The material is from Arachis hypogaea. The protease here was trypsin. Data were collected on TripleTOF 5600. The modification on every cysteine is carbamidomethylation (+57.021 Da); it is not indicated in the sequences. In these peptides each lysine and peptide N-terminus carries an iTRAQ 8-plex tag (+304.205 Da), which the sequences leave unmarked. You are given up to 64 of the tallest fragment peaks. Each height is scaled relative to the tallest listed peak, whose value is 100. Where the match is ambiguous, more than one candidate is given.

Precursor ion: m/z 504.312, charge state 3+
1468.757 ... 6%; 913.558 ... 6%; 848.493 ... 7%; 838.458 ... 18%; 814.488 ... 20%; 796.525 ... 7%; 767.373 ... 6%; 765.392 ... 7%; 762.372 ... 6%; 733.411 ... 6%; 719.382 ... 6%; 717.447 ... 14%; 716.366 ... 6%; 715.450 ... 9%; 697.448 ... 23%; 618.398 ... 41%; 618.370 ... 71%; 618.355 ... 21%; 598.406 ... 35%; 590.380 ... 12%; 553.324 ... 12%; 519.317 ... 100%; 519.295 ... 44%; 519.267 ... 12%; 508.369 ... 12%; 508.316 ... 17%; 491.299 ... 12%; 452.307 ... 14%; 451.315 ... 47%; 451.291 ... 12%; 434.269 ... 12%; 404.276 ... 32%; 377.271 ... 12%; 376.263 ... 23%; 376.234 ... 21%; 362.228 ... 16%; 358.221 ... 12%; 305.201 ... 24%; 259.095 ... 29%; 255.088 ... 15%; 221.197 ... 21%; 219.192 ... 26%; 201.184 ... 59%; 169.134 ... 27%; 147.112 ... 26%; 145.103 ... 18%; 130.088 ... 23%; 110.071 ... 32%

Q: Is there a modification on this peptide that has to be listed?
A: No reportable modification.

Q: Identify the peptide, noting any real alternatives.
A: VDVPVVFK
Certainty: 0.99

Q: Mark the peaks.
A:
y1: 451.315
y3: 697.448
y4: 796.525
b1: 404.276
b2: 519.295
b3: 618.370
b5: 814.488
b6: 913.558
a3: 590.380

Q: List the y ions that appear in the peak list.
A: y1, y3 and y4.

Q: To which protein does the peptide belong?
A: Large ribosomal subunit protein bL25 beta domain-containing protein (Ahy_A01g004908, A0A445EXI7), residues 157 to 164; number of other genes with the same peptide: 1.